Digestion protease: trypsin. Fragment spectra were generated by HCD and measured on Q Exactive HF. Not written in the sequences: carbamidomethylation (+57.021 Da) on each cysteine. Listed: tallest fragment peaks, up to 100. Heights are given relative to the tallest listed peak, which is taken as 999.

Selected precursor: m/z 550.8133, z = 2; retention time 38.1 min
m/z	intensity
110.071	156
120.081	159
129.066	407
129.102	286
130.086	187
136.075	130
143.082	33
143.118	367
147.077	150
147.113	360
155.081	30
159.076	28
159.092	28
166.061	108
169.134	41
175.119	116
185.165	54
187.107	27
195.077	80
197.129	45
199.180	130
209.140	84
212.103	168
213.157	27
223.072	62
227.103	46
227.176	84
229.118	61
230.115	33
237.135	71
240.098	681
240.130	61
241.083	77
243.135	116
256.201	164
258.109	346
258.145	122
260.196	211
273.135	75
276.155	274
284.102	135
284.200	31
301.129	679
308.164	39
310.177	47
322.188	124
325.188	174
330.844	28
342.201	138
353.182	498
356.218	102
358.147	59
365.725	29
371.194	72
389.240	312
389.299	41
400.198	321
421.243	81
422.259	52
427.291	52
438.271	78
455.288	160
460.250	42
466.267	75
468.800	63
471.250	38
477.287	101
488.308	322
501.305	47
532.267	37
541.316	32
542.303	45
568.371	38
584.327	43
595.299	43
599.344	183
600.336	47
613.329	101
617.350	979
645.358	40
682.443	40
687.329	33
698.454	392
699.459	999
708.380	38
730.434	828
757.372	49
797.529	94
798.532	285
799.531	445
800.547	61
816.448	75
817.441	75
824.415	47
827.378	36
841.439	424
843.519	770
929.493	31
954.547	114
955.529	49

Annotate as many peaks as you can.
129.102 (y1-H2O); 130.086 (y1-NH3); 147.113 (y1); 199.180 (LI-CO internal); 227.176 (LI internal); 229.118 (EV internal); 230.115 (a2); 240.098 (b2-H2O); 241.083 (b2-NH3); 243.135 (IE internal); 258.109 (b2); 258.145 (y2-H2O); 276.155 (y2); 342.201 (IEV internal); 353.182 (b3-H2O); 356.218 (LIE internal); 371.194 (b3); 389.240 (y3); 422.259 (y7++); 455.288 (LIEV internal); 466.267 (b4-H2O); 477.287 (y8-H2O++); 488.308 (y4); 542.303 (p-NH3++); 599.344 (y5-H2O); 617.350 (y5); 730.434 (y6); 843.519 (y7); 954.547 (y8-NH3)

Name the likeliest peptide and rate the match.
EQLIEVIEK
Reliability: 99%
Other possibilities: none

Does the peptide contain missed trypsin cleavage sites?
There are none.